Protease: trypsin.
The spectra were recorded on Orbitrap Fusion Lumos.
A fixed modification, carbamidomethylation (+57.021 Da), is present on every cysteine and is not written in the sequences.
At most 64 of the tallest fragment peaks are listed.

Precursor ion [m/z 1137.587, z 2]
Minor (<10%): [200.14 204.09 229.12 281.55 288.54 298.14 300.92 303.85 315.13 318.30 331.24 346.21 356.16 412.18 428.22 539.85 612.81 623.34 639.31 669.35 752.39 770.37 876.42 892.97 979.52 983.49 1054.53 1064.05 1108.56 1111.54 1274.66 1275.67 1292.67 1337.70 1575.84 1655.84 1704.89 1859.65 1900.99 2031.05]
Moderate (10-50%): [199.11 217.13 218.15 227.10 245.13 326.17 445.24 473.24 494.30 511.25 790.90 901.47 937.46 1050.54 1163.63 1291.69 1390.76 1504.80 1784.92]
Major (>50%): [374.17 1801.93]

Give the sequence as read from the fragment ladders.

Taking the precursor at m/z 1137.587 with its charge of 2+, we get a neutral mass of 2273.159 Da.

y fragments, read from the C-terminus, starting with one water and one proton (19.018):
y2 218.15: +199.13 = tentatively A + K, order unknown
y3 331.24: +113.09 = L/I
y4 494.30: +163.06 = Y
y5 623.34: +129.04 = E
y(n) 937.46: +314.12 = tentatively Q + W, order unknown
y(n) 1050.54: +113.08 = L/I
y(n) 1163.63: +113.09 = L/I
y(n) 1291.69: +128.06 = Q
y(n) 1390.76: +99.07 = V
y(n) 1504.80: +114.04 = N
y(n) 1575.84: +71.04 = A
y(n) 1704.89: +129.05 = E
y(n) 1801.93: +97.04 = P
y(n) 1900.99: +99.06 = V
MH+ - last y ion: 373.18 = a gap, left open

b ladder from the N-terminus, baseline proton = 1.007:
b2 245.13: +244.12 = tentatively F + P, or L/I + M, order unknown
b3 374.17: +129.04 = E
b4 473.24: +99.07 = V
b(n) 770.37: +297.13 = a gap, left open
b(n) 983.49: +213.12 = tentatively G + R, or N + V, order unknown
b(n) 1111.54: +128.05 = Q
b(n) 1337.70: +226.16 = a mass that would fit L/I + L/I

Together the steps give [244.12]EVPEANVQLL[314.12]EYL[199.13], with each open stretch written as its mass. Each L may be isoleucine.

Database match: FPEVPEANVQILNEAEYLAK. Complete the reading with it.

244.12: FP, 244.121 by calculation
314.12: NEA, 314.123 by calculation
199.13: AK, 199.132 by calculation
The peptide's calculated mass is 2273.158 Da.

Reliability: confident
Assigned peaks:
  199.11 int(PE-CO)
  200.14 y2-H2O
  217.13 a2
  218.15 y2
  227.10 int(PE)
  229.12 int(EV)
  245.13 b2
  298.14 int(PEA)
  315.13 int(EAN)
  326.17 int(PEV)
  331.24 y3
  356.16 b3-H2O
  374.17 b3
  412.18 int(PEAN)
  428.22 int(LNEA)
  445.24 a4
  473.24 b4
  494.30 y4
  511.25 int(PEANV)
  623.34 y5
  639.31 int(PEANVQ)
  770.37 b7
  901.47 y16^2
  937.46 y8
  983.49 b9
  1050.54 y9
  1064.05 y19^2
  1111.54 b10
  1163.63 y10
  1274.66 y11-NH3
  1275.67 y11-NH3 isotope
  1291.69 y11
  1337.70 b12
  1390.76 y12
  1504.80 y13
  1575.84 y14
  1704.89 y15
  1784.92 y16-NH3
  1801.93 y16
  1900.99 y17